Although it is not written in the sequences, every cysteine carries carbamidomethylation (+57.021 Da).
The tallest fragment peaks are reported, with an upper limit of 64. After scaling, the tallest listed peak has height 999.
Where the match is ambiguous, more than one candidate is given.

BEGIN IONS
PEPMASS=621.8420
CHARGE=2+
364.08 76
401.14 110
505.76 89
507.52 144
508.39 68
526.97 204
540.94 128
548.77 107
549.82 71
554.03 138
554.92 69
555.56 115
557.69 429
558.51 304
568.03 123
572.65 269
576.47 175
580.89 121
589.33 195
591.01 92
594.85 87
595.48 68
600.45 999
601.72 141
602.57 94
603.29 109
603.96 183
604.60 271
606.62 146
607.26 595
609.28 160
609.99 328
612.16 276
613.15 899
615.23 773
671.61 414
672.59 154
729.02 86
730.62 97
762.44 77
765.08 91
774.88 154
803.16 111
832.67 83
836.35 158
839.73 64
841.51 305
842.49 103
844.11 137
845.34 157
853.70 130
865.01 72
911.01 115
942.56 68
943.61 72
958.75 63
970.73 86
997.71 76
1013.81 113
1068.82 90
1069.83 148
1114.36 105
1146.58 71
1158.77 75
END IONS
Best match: KTATAVAHCKR (prob. 99%)
Mods: only the fixed ones
Mass error: +2.6 ppm
Intensity explained: 32%
Cleavages seen: 6 of 10
Organism: Mus musculus
Precursor neutral mass: 1241.669 Da
Fragment annotation: 600.45 y4 | 613.15 parent-H2O 2+ | 671.61 y5 | 841.51 y7 | 572.65 b6 | 672.59 y5 isotope | 507.52 y9 2+ | 555.56 b6-NH3 | 1013.81 y9 | 842.49 y7 isotope | 1068.82 b10 | 762.44 b8-H2O | 942.56 y8

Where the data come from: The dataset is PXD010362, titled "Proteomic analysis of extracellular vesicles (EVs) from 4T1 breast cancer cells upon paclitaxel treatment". The sample was sourced from Mus musculus. Experimental condition: strain: 4T1; material: extracellular vesicles; treatment: vehicle (cremophor); time: 72 h; medium: EV-depleted medium with 5% FBS. Measurements were performed with LTQ Orbitrap Elite as the instrument. Fragment m/z values are accurate only to about 0.5.